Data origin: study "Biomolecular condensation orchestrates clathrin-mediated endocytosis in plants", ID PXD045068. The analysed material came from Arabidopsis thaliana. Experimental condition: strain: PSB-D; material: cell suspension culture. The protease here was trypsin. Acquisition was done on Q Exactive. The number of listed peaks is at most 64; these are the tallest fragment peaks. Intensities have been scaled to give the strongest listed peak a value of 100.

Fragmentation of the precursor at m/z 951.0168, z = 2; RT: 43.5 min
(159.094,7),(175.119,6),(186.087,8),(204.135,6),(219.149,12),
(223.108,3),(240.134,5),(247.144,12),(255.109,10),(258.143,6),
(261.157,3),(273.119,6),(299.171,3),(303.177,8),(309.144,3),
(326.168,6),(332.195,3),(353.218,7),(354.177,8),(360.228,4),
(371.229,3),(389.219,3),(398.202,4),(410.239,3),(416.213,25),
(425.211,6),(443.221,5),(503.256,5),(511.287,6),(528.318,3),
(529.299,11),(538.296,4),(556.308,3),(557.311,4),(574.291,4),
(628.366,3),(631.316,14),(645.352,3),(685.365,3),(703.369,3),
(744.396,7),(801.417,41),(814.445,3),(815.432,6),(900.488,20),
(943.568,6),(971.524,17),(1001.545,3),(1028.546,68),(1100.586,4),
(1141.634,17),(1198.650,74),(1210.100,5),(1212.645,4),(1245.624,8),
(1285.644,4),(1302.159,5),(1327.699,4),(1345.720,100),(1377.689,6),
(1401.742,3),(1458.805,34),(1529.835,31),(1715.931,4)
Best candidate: GQSVAIFGLGAVGLGAAEGAR - 99%
Modifications: none; Error: +1.3 ppm; Backbone bonds with an ion: 17 of 20; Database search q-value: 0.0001; Order taken from the database: G1-Q2, A17-E18, G19-A20
Peak labels: y1 = 175.12 | b2 = 186.09 | int SVA-H2O = 240.13 | b3-H2O = 255.11 | int SVA = 258.14 | int IF = 261.16 | b3 = 273.12 | int GLGA = 299.17 | y3 = 303.18 | int AIF = 332.20 | b4-H2O = 354.18 | int SVAI = 371.23 | int AIFG = 389.22 | b5-H2O = 425.21 | b5 = 443.22 | y5 = 503.26 | b6-H2O = 538.30 | b6 = 556.31 | y6 = 574.29 | y7 = 631.32 | b7-H2O = 685.37 | b7 = 703.37 | y8 = 744.40 | y9 = 801.42 | y10 = 900.49 | y11 = 971.52 | b11 = 1001.55 | y12 = 1028.55 | y13 = 1141.63 | y14 = 1198.65 | y15-H2O = 1327.70 | y15 = 1345.72 | y16 = 1458.81 | y17 = 1529.84 | y19 = 1715.93
Further peaks fit a co-eluting peptide: VFLAAATLRPETMYGQTNAWVLPDGK [z=3] - y2 = 204.14 | b2 = 247.14 | b3 = 360.23 | y4 = 416.21 | y5 = 529.30 | y6 = 628.37 | y7 = 814.45 | b9 = 943.57 | y12 = 1285.64